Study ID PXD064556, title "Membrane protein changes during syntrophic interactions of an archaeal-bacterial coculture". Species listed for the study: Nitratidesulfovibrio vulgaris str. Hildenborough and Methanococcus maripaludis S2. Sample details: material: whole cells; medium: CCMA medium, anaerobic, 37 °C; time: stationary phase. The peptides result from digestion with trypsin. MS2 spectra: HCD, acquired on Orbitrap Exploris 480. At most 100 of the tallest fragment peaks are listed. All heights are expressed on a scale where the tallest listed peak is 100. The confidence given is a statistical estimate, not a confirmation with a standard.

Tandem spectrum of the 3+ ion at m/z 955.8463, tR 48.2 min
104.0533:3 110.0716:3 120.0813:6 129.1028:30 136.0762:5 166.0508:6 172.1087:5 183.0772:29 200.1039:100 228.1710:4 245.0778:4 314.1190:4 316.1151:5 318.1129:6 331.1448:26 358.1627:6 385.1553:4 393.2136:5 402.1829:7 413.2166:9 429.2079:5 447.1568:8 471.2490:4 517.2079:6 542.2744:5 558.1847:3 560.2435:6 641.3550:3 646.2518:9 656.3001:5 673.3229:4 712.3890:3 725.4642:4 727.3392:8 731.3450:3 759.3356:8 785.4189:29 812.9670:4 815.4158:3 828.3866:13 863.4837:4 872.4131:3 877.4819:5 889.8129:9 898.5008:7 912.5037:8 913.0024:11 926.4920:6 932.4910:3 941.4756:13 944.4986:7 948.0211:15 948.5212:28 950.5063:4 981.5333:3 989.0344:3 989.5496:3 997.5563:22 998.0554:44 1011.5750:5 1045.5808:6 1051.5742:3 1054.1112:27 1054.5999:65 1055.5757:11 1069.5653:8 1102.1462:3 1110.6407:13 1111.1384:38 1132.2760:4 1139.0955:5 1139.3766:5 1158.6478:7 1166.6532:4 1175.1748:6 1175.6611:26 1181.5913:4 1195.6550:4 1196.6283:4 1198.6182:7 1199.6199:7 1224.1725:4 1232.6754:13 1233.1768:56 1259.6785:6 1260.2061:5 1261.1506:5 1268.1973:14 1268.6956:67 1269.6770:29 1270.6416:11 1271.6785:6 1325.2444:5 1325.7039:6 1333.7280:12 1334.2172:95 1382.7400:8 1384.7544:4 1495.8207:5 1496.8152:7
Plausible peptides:
#1 AQMADEIIVAAEKLLAEKLTANEHEK: near certain, 99%
PTMs: none
Formula: C124H209N33O42S
Precursor mass error: +7.6 ppm
Matched intensity: 49%
Backbone bonds with an ion: 18 of 25
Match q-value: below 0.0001
Species: Nitratidesulfovibrio vulgaris
Precursor neutral mass: 2864.517 Da
Explained peaks: 200.1039: b2, 998.0554: y18^2 isotope, 129.1028: y1-H2O, 183.0772: b2-NH3, 948.5212: y17^2 isotope, 1054.1112: y19^2, 331.1448: b3, 997.5563: y18^2, 948.0211: y17^2, 1268.1973: y23^2, 941.4756: y8, 1232.6754: y22^2, 1110.6407: y20^2, 828.3866: y7, 1333.7280: y24^2, 913.0024: y16^2 isotope, 646.2518: b6, 413.2166: y3, 1382.7400: y12, 912.5037: y16^2, 447.1568: int(MADE), 759.3356: b7, 727.3392: y6, 1069.5653: y9, 402.1829: b4, 1199.6199: y10 isotope, 1198.6182: y10, 1496.8152: y13 isotope, 1175.1748: y21^2, 358.1627: int(DEI), 1259.6785: y23-NH3^2, 318.1129: int(MAD), 1045.5808: y19-NH3^2, 517.2079: b5, 656.3001: y5, 1495.8207: y13, 172.1087: a2, 316.1151: int(ADE), 1166.6532: y21-NH3^2, 385.1553: b4-NH3, 1181.5913: y10-NH3, 1224.1725: y22-NH3^2, 314.1190: b3-NH3, 471.2490: y8^2, 104.0533: imm. M, 872.4131: b8, 989.0344: y18-NH3^2, 110.0716: imm. H, 731.3450: a7, 1051.5742: y9-H2O